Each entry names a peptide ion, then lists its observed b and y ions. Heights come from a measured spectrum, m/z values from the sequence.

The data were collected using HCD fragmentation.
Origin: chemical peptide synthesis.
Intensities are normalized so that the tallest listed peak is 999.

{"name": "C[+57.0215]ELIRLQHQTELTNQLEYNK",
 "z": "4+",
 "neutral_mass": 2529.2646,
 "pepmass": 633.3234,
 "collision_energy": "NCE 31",
 "mz_values": [147.113,261.156,290.081,333.676,403.165,424.219,427.224,470.238,507.933,525.779,541.615,553.262,579.630,589.809,622.316,640.332,666.346,704.854,761.396,794.404,795.394,811.920,868.941,908.447,913.492,932.970,1009.495,1050.551,1178.610],
 "intensity_values": [156,304,134,34,98,423,40,209,36,130,44,754,81,289,95,265,630,999,636,211,38,240,241,160,184,174,48,151,86],
 "ann": ["y_1","y_2","b_2","y_5++","b_3","y_3","b_10+++","b_11+++","b_12+++","b_8++","b_13+++","y_4","b_14+++","b_9++","b_15+++","b_10++","y_5","b_11++","b_12++","y_6","b_19+++","b_13++","b_14++","y_7","b_7","b_15++","y_8","b_8","b_9"]}

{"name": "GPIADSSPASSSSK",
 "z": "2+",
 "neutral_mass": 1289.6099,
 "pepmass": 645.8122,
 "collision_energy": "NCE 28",
 "mz_values": [147.113,155.081,234.145,268.166,321.177,339.203,408.209,454.230,495.241,541.262,566.278,568.775,617.302,628.294,663.331,750.363,796.384,837.395,883.416,952.422,1023.459,1136.543],
 "intensity_values": [51,575,57,573,72,423,94,304,85,139,36,53,170,238,554,339,27,508,34,797,999,158],
 "ann": ["y_1","b_2","y_2","b_3","y_3","b_4","y_4","b_5","y_5","b_6","y_6","y_12++","y_13++","b_7","y_7","y_8","b_9","y_9","b_10","y_10","y_11","y_12"]}

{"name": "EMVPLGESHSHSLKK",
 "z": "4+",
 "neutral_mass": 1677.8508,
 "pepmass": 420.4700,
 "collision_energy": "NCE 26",
 "mz_values": [147.113,238.166,261.090,275.208,279.496,306.695,308.507,350.211,351.521,360.159,370.528,388.292,408.223,418.741,440.574,457.212,462.257,473.597,475.324,526.778,555.289,611.831,612.383,660.357,699.415,836.474,923.506,1109.570],
 "intensity_values": [62,5,51,13,3,6,8,19,3,22,23,8,24,14,999,19,61,52,21,19,449,247,15,72,25,4,7,4],
 "ann": ["y_1","y_4++","b_2","y_2","y_7+++","y_5++","y_8+++","y_6++","y_9+++","b_3","y_10+++","y_3","y_11+++","y_7++","y_12+++","b_4","y_8++","y_13+++","y_4","y_9++","y_10++","y_11++","y_5","y_12++","y_6","y_7","y_8","y_10"]}

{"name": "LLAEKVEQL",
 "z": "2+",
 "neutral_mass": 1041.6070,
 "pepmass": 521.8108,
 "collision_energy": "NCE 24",
 "mz_values": [132.102,227.175,260.160,298.213,456.263,616.366,745.409,783.461,816.446,911.520,929.530],
 "intensity_values": [198,604,57,71,140,72,147,115,999,107,201],
 "ann": ["y_1","b_2","y_2","b_3","b_8++","y_5","y_6","b_7","y_7","b_8","y_8"]}

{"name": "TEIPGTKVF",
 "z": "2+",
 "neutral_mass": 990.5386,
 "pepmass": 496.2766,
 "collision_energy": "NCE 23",
 "mz_values": [166.086,231.098,265.155,324.689,344.182,381.231,393.250,413.737,441.234,494.297,551.319,599.304,648.372,727.398,761.456,826.467],
 "intensity_values": [70,656,7,96,290,119,6,12,5,4,23,5,999,7,133,46],
 "ann": ["y_1","b_2","y_2","y_6++","b_3","y_7++","y_3","b_8++","b_4","y_4","y_5","b_6","y_6","b_7","y_7","b_8"]}

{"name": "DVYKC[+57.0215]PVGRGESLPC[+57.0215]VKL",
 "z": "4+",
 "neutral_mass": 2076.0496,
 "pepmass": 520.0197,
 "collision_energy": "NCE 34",
 "mz_values": [132.102,215.103,260.197,308.678,359.265,378.166,408.736,506.261,519.296,608.329,616.349,621.659,631.303,657.864,666.292,674.819,706.390,731.361,786.405],
 "intensity_values": [521,398,469,817,152,75,47,58,275,221,999,115,223,53,350,563,394,116,266],
 "ann": ["y_1","b_2","y_2","y_5++","y_3","b_3","y_7++","b_4","y_4","y_11++","y_5","y_16+++","b_11++","y_12++","b_5","b_12++","y_13++","b_13++","y_14++"]}

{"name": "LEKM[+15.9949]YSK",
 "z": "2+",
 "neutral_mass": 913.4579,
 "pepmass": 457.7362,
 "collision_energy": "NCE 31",
 "mz_values": [147.113,234.145,243.134,336.673,371.229,397.208,401.194,518.264,544.244,672.339,681.328,801.381],
 "intensity_values": [676,340,419,215,48,322,199,46,340,999,34,696],
 "ann": ["y_1","y_2","b_2","y_5++","b_3","y_3","y_6++","b_4","y_4","y_5","b_5","y_6"]}